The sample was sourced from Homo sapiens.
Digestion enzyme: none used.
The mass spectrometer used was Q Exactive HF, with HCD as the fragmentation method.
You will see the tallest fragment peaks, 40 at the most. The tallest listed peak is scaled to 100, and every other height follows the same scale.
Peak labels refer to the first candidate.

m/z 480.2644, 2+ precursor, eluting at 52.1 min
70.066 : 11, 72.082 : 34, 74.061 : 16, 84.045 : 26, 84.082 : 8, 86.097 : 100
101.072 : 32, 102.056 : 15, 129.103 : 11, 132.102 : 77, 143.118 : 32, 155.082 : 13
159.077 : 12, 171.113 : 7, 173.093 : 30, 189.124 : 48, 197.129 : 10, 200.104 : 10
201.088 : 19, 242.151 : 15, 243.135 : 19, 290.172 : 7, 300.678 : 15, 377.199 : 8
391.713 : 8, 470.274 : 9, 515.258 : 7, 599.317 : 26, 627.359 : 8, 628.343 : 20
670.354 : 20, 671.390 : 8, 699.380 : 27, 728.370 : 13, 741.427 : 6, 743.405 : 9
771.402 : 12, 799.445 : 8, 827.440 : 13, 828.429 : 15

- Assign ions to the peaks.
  [(132.102, "y1 +L"), (189.124, "y2 +G"), (290.172, "y3 +T"), (470.274, "b4"), (599.317, "b5 +E"), (670.354, "b6 +A"), (771.402, "b7 +T"), (828.429, "b8 +G"), (171.113, "y2-H2O"), (377.199, "b7-H2O++"), (743.405, "a7"), (155.082, "internal AT-H2O"), (159.077, "internal TG"), (173.093, "internal AT"), (201.088, "internal AE"), (243.135, "internal EL"), (74.061, "imm T"), (84.045, "imm E-H2O"), (86.097, "imm L/I"), (102.056, "imm E")]

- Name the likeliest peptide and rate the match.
  - RELAEATGL (high)